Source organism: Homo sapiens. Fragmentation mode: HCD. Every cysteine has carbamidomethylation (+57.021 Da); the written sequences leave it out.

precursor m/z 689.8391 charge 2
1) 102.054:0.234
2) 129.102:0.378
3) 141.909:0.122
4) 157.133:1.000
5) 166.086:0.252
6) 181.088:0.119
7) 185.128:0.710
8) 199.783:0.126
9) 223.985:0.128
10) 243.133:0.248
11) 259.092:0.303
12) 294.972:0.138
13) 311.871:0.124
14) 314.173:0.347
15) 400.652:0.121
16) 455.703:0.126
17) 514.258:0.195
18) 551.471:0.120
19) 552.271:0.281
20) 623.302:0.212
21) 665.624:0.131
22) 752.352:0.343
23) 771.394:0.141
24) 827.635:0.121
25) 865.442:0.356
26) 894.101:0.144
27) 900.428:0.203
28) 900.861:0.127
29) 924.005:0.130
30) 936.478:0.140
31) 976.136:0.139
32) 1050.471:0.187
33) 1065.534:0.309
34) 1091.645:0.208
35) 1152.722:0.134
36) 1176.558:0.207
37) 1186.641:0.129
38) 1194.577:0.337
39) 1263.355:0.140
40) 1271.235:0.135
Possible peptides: {"ALEEALEAKEEF": "confident"}
Modifications: none | Precursor mass error: -2.0 ppm | Explained intensity: 54%
Matched peaks:
1) 102.054:0.234 <imm(E)>
2) 129.102:0.378 <?>
3) 141.909:0.122 <?>
4) 157.133:1.000 <a2>
5) 166.086:0.252 <y1>
6) 181.088:0.119 <?>
7) 185.128:0.710 <b2>
8) 199.783:0.126 <?>
9) 223.985:0.128 <?>
10) 243.133:0.248 <?>
11) 259.092:0.303 <?>
12) 294.972:0.138 <?>
13) 311.871:0.124 <?>
14) 314.173:0.347 <b3>
15) 400.652:0.121 <?>
16) 455.703:0.126 <?>
17) 514.258:0.195 <b5>
18) 551.471:0.120 <?>
19) 552.271:0.281 <y4>
20) 623.302:0.212 <y5>
21) 665.624:0.131 <?>
22) 752.352:0.343 <y6>
23) 771.394:0.141 <?>
24) 827.635:0.121 <?>
25) 865.442:0.356 <y7>
26) 894.101:0.144 <?>
27) 900.428:0.203 <?>
28) 900.861:0.127 <?>
29) 924.005:0.130 <?>
30) 936.478:0.140 <y8>
31) 976.136:0.139 <?>
32) 1050.471:0.187 <?>
33) 1065.534:0.309 <y9>
34) 1091.645:0.208 <?>
35) 1152.722:0.134 <?>
36) 1176.558:0.207 <y10-H2O>
37) 1186.641:0.129 <?>
38) 1194.577:0.337 <y10>
39) 1263.355:0.140 <?>
40) 1271.235:0.135 <?>